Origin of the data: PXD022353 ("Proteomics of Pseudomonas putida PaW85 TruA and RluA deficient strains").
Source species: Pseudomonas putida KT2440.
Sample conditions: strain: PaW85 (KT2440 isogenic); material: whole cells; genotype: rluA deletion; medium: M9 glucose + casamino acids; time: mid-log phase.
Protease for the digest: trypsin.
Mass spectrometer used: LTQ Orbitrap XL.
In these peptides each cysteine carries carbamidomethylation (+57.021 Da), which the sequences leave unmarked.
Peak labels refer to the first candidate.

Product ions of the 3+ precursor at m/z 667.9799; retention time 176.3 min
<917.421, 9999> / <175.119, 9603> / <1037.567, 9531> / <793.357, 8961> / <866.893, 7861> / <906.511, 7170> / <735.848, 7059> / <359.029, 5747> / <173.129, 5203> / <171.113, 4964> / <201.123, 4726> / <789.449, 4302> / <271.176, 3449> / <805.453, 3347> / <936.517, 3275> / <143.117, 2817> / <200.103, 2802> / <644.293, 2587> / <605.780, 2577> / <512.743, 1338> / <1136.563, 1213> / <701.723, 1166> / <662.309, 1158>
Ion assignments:
  175.119 y1+
  512.743 y8++
  605.780 y10++
  662.309 y11++
  735.848 y12++
  793.357 y13++
  866.893 y14++
  917.421 y15++
Assignment: APTFDFLADTSDQDFRR - 99%
Theoretical neutral mass: 2000.9228 Da
Error: -2.5 ppm
Matched intensity: 44%
Observed mass: 2000.918 Da
Stretches of unproven order: A1-P2, A8-D9, T10-R16